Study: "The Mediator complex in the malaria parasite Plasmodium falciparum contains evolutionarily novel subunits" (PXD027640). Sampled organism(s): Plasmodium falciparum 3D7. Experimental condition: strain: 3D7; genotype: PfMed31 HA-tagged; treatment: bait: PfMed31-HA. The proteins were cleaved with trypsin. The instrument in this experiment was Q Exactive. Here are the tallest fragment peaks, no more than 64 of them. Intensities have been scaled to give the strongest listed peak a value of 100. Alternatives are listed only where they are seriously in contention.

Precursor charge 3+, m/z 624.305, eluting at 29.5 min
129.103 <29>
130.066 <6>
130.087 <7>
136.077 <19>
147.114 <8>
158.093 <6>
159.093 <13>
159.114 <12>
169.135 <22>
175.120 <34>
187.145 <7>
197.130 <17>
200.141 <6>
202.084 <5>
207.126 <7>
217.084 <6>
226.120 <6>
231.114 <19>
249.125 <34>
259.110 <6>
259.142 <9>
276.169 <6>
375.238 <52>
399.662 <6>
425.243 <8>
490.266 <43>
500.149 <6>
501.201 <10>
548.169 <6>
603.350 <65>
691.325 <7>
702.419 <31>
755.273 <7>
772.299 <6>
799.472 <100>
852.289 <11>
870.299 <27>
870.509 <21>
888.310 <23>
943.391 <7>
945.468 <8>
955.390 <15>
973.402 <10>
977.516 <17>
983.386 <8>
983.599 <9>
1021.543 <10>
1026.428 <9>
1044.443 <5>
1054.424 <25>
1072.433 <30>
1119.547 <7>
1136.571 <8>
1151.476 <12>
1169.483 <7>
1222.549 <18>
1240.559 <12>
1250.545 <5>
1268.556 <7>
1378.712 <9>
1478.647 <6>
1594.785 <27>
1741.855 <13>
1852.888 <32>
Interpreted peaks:
175.120 y1 +R
276.169 y2 +T
375.238 y3 +V
490.266 y4 +D
603.350 y5 +I
702.419 y6 +V
799.472 y7 +P
870.509 y8 +A
983.599 y9 +I
1136.571 y10 +D[Cation:K]
1378.712 y12 +NK
1594.785 y14 +SE
1741.855 y15 +F
888.310 b7
501.201 b8^2 +I
1072.433 b9 +A
1169.483 b10 +P
1268.556 b11 +V
691.325 b12^2 +I
158.093 y1-17
259.142 y2-17
1119.547 y10-17
259.110 b2-18
870.299 b7-18
983.386 b8-18
1054.424 b9-18
1151.476 b10-18
1250.545 b11-18
1478.647 b13-18
249.125 a2
1044.443 a9
1240.559 a11
169.135 internal PV-28
197.130 internal PV
217.084 internal SE
425.243 internal PVID
Best candidate: EFSENKDIAPVIDVTR with a potassium ion in place of a proton (+37.956 Da); the site is not settled
How sure: 0.90
Protein match: 60S ribosomal protein L27a, putative (PF3D7_0618300, C6KT23)
Protein positions: 89-104